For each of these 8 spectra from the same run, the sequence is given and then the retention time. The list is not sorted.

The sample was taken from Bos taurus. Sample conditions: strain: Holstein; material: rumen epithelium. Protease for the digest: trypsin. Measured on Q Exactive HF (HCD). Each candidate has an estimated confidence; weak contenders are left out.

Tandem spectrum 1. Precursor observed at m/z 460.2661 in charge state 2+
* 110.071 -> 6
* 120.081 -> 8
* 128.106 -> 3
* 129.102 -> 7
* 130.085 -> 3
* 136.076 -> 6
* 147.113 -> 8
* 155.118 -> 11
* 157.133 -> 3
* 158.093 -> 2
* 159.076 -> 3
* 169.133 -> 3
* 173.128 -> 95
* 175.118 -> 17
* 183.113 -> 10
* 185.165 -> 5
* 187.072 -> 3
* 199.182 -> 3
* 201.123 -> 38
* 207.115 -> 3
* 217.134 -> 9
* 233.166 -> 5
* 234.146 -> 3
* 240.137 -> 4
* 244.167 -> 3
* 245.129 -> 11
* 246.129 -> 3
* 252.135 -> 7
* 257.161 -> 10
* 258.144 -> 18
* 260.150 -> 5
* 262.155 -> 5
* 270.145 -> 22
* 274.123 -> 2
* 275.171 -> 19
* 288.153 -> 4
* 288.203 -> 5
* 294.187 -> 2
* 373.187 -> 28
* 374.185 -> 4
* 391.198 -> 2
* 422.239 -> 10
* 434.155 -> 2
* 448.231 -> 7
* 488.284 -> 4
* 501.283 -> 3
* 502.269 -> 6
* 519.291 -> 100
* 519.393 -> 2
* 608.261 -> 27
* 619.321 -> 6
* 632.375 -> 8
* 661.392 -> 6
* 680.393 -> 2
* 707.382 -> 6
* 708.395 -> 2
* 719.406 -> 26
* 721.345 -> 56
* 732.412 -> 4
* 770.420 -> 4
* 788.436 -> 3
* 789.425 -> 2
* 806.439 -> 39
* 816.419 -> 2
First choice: LSSLPFQK, confident
Assigned peaks:
519.291 → y4
173.128 → a2
806.439 → y7
201.123 → b2
373.187 → PFQ internal
719.406 → y6
270.145 → b3-H2O
275.171 → y2
258.144 → y2-NH3
245.129 → PF internal
183.113 → b2-H2O
422.239 → y3
257.161 → y2-H2O
217.134 → PF-CO internal
147.113 → y1
120.081 → F immonium
632.375 → y5
129.102 → y1-H2O
502.269 → y4-NH3
260.150 → y4^2
288.153 → b3
130.085 → y1-NH3
788.436 → y7-H2O
501.283 → y4-H2O
Recorded at 30.2 min

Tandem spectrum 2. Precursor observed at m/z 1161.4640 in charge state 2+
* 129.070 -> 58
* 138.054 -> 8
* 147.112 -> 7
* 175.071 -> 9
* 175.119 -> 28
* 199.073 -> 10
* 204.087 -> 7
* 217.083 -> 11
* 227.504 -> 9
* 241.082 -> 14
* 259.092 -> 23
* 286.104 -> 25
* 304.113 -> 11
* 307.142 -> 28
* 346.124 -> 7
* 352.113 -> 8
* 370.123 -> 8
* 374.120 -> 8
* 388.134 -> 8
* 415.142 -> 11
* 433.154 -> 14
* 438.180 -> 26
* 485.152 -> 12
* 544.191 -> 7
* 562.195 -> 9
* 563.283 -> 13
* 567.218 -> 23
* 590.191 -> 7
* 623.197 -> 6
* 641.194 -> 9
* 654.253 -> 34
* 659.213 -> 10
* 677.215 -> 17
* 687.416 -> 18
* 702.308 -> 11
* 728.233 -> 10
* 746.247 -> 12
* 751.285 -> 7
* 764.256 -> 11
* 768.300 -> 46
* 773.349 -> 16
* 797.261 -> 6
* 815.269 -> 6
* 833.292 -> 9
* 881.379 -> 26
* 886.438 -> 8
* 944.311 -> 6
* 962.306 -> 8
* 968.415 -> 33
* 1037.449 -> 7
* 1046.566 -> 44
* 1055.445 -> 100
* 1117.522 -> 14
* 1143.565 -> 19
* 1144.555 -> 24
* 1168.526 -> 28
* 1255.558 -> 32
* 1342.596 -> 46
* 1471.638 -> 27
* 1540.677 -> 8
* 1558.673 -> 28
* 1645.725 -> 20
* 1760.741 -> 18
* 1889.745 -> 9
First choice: SSEEEDSSESSISSLNSEMC(cam)K, confident
Assigned peaks:
1055.445 → y9
1342.596 → y12
768.300 → y6
654.253 → y5
968.415 → y8
1255.558 → y11
1558.673 → y14
307.142 → y2
1168.526 → y10
1471.638 → y13
881.379 → y7
438.180 → y3
286.104 → b3-H2O
567.218 → y4
259.092 → EE internal
1645.725 → y15
1760.741 → y16
677.215 → b6
433.154 → b4
241.082 → EE-H2O internal
746.247 → b7-H2O
217.083 → SE internal
304.113 → b3
764.256 → b7
415.142 → b4-H2O
659.213 → b6-H2O
1889.745 → y17
562.195 → b5
175.071 → b2
370.123 → EEE-H2O internal
1540.677 → y14-H2O
374.120 → EED internal
388.134 → EEE internal
962.306 → b9-H2O
751.285 → y6-NH3
1037.449 → y9-H2O
346.124 → SEE internal
147.112 → y1
544.191 → b5-H2O
Recorded at 30.2 min

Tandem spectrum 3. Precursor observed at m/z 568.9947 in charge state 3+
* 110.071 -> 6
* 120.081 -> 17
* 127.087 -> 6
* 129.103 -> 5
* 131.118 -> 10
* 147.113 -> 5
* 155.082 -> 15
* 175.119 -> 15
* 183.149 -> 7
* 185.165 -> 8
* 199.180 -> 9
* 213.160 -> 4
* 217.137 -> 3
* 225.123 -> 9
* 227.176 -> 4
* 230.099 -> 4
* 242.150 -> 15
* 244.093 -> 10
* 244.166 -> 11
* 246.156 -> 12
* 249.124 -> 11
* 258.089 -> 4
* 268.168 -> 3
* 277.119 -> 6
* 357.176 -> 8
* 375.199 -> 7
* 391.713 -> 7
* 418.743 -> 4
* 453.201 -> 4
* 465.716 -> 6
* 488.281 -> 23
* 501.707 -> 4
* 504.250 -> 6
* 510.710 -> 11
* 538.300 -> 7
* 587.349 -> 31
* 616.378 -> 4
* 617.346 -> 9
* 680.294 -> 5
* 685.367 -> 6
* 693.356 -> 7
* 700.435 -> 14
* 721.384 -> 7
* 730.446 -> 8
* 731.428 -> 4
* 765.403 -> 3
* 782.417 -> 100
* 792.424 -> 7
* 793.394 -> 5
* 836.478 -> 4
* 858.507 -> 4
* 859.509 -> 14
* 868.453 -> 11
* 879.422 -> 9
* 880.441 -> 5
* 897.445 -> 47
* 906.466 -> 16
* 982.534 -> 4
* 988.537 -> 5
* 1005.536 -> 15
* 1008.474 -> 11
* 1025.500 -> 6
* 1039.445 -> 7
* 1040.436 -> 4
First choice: LLAEHEVNVLVLEAR, confident
Assigned peaks:
587.349 → y5
488.281 → y4
906.466 → b8
175.119 → y1
1005.536 → b9
700.435 → y6
246.156 → y2
199.180 → a2
375.199 → y3
792.424 → b7
693.356 → b6
110.071 → H immonium
227.176 → b2
Recorded at 45.8 min

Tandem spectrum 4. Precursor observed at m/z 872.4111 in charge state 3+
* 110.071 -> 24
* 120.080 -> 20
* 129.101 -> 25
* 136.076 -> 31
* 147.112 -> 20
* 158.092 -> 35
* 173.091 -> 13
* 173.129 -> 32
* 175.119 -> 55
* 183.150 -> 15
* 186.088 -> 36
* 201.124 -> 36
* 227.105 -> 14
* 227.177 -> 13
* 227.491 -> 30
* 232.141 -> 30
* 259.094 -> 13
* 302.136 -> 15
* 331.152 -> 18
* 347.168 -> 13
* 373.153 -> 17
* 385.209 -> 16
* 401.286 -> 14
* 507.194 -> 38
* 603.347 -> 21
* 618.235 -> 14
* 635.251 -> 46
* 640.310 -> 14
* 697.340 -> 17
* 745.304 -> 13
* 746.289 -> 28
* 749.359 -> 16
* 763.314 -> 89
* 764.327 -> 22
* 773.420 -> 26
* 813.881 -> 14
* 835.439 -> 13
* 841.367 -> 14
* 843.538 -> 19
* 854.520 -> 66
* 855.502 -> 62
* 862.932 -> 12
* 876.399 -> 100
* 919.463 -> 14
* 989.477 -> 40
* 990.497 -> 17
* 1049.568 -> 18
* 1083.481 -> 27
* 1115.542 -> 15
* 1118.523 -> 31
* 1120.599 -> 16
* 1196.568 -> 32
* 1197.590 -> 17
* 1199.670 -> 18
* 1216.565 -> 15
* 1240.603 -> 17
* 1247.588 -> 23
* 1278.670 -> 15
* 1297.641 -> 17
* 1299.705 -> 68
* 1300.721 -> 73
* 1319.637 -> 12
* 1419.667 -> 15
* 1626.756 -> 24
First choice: NASNPLAHYDITAEEILQQC(cam)DGR, confident
Assigned peaks:
876.399 → y7
763.314 → y6
175.119 → y1
635.251 → y5
989.477 → y8
507.194 → y4
186.088 → b2
158.092 → a2
1196.568 → b11
1118.523 → y9
136.076 → Y immonium
232.141 → y2
746.289 → y6-NH3
1083.481 → b10
110.071 → H immonium
1626.756 → b15
1247.588 → y10
373.153 → y6-H2O^2
1297.641 → b12
749.359 → b14^2
302.136 → TAE internal
1419.667 → y12
813.881 → b15^2
618.235 → y5-NH3
640.310 → b12-H2O^2
173.091 → TA internal
347.168 → y3
745.304 → y6-H2O
227.177 → IL internal
259.094 → EE internal
Recorded at 51.3 min

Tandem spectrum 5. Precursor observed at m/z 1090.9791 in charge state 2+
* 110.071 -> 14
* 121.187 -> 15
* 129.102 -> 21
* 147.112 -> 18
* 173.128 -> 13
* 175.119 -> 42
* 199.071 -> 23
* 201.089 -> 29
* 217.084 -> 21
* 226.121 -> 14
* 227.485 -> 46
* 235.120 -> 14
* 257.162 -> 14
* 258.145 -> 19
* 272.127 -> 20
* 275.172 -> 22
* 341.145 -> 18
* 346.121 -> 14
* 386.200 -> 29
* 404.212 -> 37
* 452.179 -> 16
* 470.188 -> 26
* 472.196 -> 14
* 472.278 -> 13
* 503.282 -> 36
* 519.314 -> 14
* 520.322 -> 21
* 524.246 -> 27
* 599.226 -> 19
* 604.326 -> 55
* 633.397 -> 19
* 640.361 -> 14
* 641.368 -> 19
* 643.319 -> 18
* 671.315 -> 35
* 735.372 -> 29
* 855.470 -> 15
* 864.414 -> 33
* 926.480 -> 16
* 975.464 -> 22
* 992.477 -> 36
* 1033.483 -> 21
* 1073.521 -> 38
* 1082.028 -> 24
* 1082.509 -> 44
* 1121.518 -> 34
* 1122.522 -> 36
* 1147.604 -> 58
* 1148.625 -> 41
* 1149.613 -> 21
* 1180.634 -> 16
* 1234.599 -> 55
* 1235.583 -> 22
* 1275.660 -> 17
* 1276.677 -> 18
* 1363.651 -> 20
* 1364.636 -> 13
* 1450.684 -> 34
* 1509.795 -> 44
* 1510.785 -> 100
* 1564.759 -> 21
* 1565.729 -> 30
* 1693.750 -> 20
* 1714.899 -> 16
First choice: EAASEENSELEQEMTVEQK, confident
Assigned peaks:
604.326 → y5
1234.599 → y10
404.212 → y3
1122.522 → y9 isotope
992.477 → y8
503.282 → y4
1121.518 → y9
1450.684 → y12
864.414 → y7
735.372 → y6
201.089 → b2
386.200 → y3-H2O
470.188 → b5-H2O
975.464 → y8-NH3
275.172 → y2
129.102 → y1-H2O
1363.651 → y11
272.127 → b3
1693.750 → y14
258.145 → y2-NH3
599.226 → b6-H2O
147.112 → y1
341.145 → b4-H2O
257.162 → y2-H2O
Recorded at 30.8 min

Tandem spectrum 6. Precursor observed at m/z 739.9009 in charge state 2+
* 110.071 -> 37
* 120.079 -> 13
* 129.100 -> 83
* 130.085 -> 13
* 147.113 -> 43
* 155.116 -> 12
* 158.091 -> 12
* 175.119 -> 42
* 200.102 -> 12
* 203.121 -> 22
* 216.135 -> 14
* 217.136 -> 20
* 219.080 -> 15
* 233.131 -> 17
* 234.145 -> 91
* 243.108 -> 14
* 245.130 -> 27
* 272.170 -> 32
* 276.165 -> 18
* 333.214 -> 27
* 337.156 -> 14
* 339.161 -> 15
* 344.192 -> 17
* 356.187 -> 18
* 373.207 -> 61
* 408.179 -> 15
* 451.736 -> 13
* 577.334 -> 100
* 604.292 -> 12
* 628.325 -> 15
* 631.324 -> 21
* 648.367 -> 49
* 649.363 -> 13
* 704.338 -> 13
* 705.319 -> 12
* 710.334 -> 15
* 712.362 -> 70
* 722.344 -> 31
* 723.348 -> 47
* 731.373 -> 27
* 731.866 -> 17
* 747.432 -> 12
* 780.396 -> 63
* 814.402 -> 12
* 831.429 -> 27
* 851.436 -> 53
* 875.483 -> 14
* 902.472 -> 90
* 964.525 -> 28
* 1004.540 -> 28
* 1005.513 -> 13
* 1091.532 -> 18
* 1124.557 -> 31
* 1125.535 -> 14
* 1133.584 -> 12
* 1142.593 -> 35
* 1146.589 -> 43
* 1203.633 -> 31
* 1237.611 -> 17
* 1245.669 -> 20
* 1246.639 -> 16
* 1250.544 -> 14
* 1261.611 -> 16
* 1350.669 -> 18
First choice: KFAQEQVAPFVSK, confident
Assigned peaks:
577.334 → y5
234.145 → y2
902.472 → b8
129.100 → y1-H2O
648.367 → y6
147.113 → y1
1146.589 → b10
1203.633 → y11
1004.540 → y9
831.429 → b7
333.214 → y3
1245.669 → b11
276.165 → b2
216.135 → y2-H2O
875.483 → y8
451.736 → b8^2
130.085 → y1-NH3
120.079 → F immonium
747.432 → y7
814.402 → b7-NH3
Recorded at 27.0 min

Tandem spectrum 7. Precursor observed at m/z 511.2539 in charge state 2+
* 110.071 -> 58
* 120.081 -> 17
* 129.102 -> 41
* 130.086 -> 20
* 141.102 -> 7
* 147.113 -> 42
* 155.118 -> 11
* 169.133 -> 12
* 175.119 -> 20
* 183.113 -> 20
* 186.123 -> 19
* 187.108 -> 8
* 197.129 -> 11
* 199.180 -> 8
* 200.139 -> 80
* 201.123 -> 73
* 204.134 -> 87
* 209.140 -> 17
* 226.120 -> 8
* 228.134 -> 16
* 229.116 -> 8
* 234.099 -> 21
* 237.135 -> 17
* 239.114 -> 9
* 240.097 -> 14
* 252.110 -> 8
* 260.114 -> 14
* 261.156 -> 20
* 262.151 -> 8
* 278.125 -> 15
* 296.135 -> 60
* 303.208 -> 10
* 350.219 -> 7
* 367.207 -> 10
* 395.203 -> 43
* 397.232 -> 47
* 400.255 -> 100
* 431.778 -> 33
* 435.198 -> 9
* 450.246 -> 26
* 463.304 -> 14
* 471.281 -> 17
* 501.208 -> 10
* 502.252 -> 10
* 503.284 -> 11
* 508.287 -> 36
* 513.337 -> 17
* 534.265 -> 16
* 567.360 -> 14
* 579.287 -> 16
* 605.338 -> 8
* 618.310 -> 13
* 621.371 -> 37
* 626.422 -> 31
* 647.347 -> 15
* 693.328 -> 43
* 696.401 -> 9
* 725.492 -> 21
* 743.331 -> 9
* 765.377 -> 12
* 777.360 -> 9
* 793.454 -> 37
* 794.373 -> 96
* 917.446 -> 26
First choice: NLTNEGAFR, confident
Assigned peaks:
794.373 → y7
200.139 → a2
693.328 → y6
450.246 → y4
175.119 → y1
120.081 → F immonium
579.287 → y5
228.134 → b2
502.252 → prec-H2O^2
777.360 → y7-NH3
Recorded at 19.7 min

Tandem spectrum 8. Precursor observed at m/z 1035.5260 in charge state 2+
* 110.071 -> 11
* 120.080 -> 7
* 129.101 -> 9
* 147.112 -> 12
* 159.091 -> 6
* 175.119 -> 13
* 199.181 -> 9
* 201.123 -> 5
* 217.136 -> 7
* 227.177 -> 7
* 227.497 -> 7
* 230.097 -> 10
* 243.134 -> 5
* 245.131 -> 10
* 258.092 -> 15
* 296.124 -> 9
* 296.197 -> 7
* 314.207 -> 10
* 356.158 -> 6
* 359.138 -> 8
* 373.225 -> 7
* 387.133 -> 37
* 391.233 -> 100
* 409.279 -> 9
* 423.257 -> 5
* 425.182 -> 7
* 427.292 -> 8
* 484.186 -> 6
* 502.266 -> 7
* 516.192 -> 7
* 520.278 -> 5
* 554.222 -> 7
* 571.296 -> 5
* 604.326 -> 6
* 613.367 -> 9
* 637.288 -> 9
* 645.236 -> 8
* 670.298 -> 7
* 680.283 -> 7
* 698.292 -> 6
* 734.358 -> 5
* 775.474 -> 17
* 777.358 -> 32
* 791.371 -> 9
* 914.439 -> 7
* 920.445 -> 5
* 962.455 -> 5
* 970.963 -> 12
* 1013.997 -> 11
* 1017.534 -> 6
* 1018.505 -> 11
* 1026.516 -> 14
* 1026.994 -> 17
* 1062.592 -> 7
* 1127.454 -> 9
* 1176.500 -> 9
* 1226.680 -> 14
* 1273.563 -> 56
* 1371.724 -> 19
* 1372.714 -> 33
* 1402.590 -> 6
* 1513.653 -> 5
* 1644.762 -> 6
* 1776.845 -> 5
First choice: LLSLLQEPPC(cam)QGC(cam)AGALDK, confident
Assigned peaks:
1273.563 → y12
1026.994 → prec-NH3^2
1026.516 → prec-H2O^2
147.112 → y1
314.207 → b3
199.181 → a2
129.101 → y1-H2O
791.371 → y8
409.279 → b4-H2O
637.288 → y12^2
1176.500 → y11
427.292 → b4
296.197 → b3-H2O
227.177 → b2
484.186 → EPPC(cam) internal
1402.590 → y13
734.358 → y7
1513.653 → y14-NH3
Recorded at 46.4 min